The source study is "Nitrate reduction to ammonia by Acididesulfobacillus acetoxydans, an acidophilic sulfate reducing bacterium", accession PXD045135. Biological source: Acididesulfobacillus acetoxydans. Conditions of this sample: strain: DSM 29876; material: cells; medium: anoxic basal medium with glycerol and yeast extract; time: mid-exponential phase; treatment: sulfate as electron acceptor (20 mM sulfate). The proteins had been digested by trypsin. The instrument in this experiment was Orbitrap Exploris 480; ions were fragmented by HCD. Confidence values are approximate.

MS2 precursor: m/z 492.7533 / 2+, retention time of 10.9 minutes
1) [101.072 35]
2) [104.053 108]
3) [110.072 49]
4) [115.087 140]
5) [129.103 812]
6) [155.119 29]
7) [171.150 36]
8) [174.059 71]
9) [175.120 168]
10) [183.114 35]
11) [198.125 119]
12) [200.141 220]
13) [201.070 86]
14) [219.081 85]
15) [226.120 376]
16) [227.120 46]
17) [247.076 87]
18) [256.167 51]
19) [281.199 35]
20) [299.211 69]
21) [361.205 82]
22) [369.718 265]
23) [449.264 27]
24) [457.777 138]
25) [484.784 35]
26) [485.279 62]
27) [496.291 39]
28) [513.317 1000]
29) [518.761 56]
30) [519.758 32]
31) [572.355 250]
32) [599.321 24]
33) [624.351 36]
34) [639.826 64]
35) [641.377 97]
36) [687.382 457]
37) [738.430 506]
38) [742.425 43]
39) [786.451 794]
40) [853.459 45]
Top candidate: MDPQPQIR
Posterior probability: 99%
Also possible: none
PTMs: none
Formula: C41H69N13O13S
Mass error: +6.3 ppm
Intensity explained: 38%
Bonds covered: 5 of 7
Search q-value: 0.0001
Source protein: YbbR protein (DEACI_1003, A0A8S0X3T2)
Residues: 99-106
Taxon: Acididesulfobacillus acetoxydans
Neutral mass: 983.492 Da
Residues whose order the peaks leave open: P5-I7
Matched peaks: 175.12 (y1), 513.32 (y4), 641.38 (y5), 738.43 (y6), 369.72 (y6^2+), 853.46 (y7), 247.08 (b2), 496.29 (y4-17), 624.35 (y5-17), 361.21 (y6-17^2+), 219.08 (a2), 101.07 (Imm-Q), 104.05 (Imm-M)